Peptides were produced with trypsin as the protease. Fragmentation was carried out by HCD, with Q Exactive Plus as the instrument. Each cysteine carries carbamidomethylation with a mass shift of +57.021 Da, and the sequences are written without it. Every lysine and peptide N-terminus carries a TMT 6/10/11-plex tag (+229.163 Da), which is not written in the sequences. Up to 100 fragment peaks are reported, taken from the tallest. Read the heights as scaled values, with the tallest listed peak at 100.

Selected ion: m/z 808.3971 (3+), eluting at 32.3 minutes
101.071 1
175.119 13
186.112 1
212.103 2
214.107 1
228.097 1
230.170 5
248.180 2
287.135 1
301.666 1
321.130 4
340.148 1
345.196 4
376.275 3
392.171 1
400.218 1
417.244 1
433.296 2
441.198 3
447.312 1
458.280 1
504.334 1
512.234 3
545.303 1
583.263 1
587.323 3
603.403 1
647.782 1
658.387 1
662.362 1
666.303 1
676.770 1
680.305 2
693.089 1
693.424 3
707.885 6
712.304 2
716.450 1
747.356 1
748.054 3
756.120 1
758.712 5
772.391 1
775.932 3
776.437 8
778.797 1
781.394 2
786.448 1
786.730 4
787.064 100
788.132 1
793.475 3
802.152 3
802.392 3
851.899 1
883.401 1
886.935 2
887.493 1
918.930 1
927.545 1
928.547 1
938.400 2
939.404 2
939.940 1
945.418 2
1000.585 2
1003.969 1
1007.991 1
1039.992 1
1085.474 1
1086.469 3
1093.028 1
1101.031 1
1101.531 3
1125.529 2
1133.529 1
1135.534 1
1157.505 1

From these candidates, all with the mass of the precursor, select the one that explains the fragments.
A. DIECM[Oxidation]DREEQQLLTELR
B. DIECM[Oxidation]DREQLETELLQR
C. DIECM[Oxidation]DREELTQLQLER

Pick C, DIECM[Oxidation]DREELTQLQLER. Count of matched b and y ions: 14 for A, 12 for B and 20 for C.

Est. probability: 0.99
Fragment assignments: 787.06 = parent-64^3; 175.12 = y1; 707.89 = y11^2; 230.17 = whole tag; 345.20 = b1; 802.39 = parent-18^3; 587.32 = b3; 1000.59 = y8; 945.42 = b6-64; 886.94 = y14-64^2; 712.30 = b9^2; 887.49 = y7; 883.40 = b12^2; 658.39 = y5; 1039.99 = y16^2; 458.28 = b2; 101.07 = immonium Q; 583.26 = b7^2; 918.93 = y14^2; 545.30 = y4; 1007.99 = y16-64^2; 786.45 = y6; 747.36 = b4; 417.24 = y3; 1003.97 = b14^2; 400.22 = y3-17; 647.78 = b8^2; 939.94 = b13^2; 287.14 = y2-17